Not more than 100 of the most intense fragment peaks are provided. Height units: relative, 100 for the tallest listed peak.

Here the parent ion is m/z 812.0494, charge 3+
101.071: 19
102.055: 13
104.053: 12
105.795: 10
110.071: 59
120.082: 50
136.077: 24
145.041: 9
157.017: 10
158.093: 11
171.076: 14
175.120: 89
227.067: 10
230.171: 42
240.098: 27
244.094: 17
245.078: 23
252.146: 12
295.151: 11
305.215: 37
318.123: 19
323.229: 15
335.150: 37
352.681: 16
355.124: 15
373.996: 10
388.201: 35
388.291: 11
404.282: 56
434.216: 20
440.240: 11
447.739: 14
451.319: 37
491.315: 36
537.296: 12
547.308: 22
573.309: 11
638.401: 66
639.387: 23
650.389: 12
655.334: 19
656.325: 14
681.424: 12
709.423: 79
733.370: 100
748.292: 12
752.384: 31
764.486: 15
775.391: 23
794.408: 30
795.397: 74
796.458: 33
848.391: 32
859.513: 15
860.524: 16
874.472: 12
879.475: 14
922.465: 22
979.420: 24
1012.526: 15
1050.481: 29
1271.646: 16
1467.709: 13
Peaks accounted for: 175.12 y(1), 335.15 y(2), 434.22 y(3), 547.31 y(4), 733.37 y(6), 848.39 y(7), 979.42 y(8), 1050.48 y(9), 404.28 b(1), 491.32 b(2), 709.42 b(4), 796.46 b(5), 1012.53 b(7), 158.09 y(1)-NH3, 318.12 y(2)-NH3, 879.48 b(6)-H2O, 681.42 a(4), 227.07 internal-DE-H2O, 244.09 internal-QD, 245.08 internal-DE, 101.07 immonium Q, 102.06 immonium E, 104.05 immonium M, 120.08 immonium F, 305.22 intact tag
Rank 1: (tmtpro)-VSFASTDEQDAMDGELVC(cam)R
Reliability: 0.99
Modified residues: a TMTpro tag on the N-terminus and carbamidomethylation on C18 | Formula: C94[13C]7H161N25[15N]2O38S2 | Theoretical neutral mass: 2433.1113 Da | Matched intensity: 50% | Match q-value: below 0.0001 | Species: Mus musculus | Observed mass: 2433.126 Da

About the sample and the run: In terms of species, the sample is from Mus musculus. Recorded for this sample: material: medial prefrontal cortex. Proteins were digested with trypsin. Mass spectrometer: Orbitrap Fusion Lumos.